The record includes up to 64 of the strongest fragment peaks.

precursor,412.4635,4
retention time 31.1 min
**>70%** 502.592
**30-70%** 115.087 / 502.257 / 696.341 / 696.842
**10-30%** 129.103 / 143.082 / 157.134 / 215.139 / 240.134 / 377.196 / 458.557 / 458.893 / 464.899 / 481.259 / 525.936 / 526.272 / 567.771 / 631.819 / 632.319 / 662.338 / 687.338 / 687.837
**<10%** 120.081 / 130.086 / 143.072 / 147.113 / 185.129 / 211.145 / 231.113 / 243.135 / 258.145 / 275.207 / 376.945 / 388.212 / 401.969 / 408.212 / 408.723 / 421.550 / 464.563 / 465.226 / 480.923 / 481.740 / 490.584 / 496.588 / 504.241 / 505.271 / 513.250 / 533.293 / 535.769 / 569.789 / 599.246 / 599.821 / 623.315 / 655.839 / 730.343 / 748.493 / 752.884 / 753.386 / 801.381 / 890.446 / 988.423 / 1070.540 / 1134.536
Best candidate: AALEKPM(+15.99)DLEEEKK, high
Elemental formula: C70H119N17O26S | Bond coverage: 11 of 13 | From protein: Calmegin (CLGN, O14967) | Stretches of unproven order: P6-M7
Peak assignments:
- a2, 115.087
- y1-H2O, 129.103
- y1-NH3, 130.086
- b2, 143.082
- y1, 147.113
- AL-CO internal, 157.134
- AL internal, 185.129
- LE-CO internal, 215.139
- LE internal, 243.135
- y4-H2O++, 258.145
- y2, 275.207
- y12++++, 376.945
- y6++, 388.212
- y10+++, 421.550
- y11+++, 464.563
- y12+++, 502.257
- y13+++, 525.936
- y13+++ isotope, 526.272
- y4, 533.293
- y9-CH4SO++, 535.769
- y9++, 567.771
- y10-CH4SO++, 599.821
- y10++, 631.819
- y10++ isotope, 632.319
- y5, 662.338
- y11-H2O++, 687.338
- y11-H2O++ isotope, 687.837
- y11++, 696.341
- y11++ isotope, 696.842
- y12++, 752.884
- y12++ isotope, 753.386
- y7, 890.446
- y9-CH4SO, 1070.540
- y9, 1134.536

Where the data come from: Taxon: Homo sapiens. The proteins were cleaved with trypsin. The peptide ions were fragmented by HCD.